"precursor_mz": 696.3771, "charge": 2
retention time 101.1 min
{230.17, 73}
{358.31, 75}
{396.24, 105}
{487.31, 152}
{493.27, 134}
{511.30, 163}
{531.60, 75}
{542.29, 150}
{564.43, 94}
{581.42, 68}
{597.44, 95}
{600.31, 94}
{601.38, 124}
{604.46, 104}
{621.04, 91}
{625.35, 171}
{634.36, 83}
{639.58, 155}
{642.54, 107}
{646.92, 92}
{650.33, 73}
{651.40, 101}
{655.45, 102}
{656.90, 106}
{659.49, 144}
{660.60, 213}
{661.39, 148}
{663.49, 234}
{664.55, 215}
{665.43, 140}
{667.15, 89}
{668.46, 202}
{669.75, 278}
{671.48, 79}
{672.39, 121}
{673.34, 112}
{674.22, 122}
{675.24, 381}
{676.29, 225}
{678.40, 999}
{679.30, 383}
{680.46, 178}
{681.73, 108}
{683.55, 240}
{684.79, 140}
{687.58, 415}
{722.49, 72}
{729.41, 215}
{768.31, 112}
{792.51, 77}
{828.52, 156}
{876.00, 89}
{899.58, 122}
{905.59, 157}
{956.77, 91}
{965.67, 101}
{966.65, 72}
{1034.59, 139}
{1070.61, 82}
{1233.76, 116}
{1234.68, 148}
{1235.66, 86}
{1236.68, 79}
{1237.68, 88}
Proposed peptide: [TMT6plex]-QELEVAGNFR, probability 99%
Mods: a TMT 6/10/11-plex tag on the N-terminus; Elemental formula: C58[13C]4H99N16[15N]O19; Intensity explained: 22%; Cleavages seen: 7 of 9; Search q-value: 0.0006; Taxon: Mus musculus
Peak assignments:
{230.17, 73} n/a
{358.31, 75} b1
{396.24, 105} n/a
{487.31, 152} b2
{493.27, 134} y4
{511.30, 163} n/a
{531.60, 75} n/a
{542.29, 150} n/a
{564.43, 94} y5
{581.42, 68} n/a
{597.44, 95} n/a
{600.31, 94} b3
{601.38, 124} n/a
{604.46, 104} n/a
{621.04, 91} n/a
{625.35, 171} n/a
{634.36, 83} n/a
{639.58, 155} n/a
{642.54, 107} n/a
{646.92, 92} n/a
{650.33, 73} n/a
{651.40, 101} n/a
{655.45, 102} n/a
{656.90, 106} n/a
{659.49, 144} n/a
{660.60, 213} n/a
{661.39, 148} n/a
{663.49, 234} y6
{664.55, 215} n/a
{665.43, 140} n/a
{667.15, 89} n/a
{668.46, 202} n/a
{669.75, 278} n/a
{671.48, 79} n/a
{672.39, 121} n/a
{673.34, 112} n/a
{674.22, 122} n/a
{675.24, 381} n/a
{676.29, 225} n/a
{678.40, 999} n/a
{679.30, 383} n/a
{680.46, 178} n/a
{681.73, 108} n/a
{683.55, 240} n/a
{684.79, 140} n/a
{687.58, 415} precursor-H2O 2+
{722.49, 72} n/a
{729.41, 215} b4
{768.31, 112} n/a
{792.51, 77} y7
{828.52, 156} b5
{876.00, 89} n/a
{899.58, 122} b6
{905.59, 157} y8
{956.77, 91} n/a
{965.67, 101} n/a
{966.65, 72} n/a
{1034.59, 139} y9
{1070.61, 82} b8
{1233.76, 116} n/a
{1234.68, 148} n/a
{1235.66, 86} n/a
{1236.68, 79} n/a
{1237.68, 88} n/a

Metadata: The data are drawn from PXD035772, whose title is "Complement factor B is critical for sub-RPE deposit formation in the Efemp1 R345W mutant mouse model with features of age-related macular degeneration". Biological source: Mus musculus. Proteolysis: trypsin. Acquired on Orbitrap Fusion Lumos with CID. Fragment tolerance: 0.5 m/z.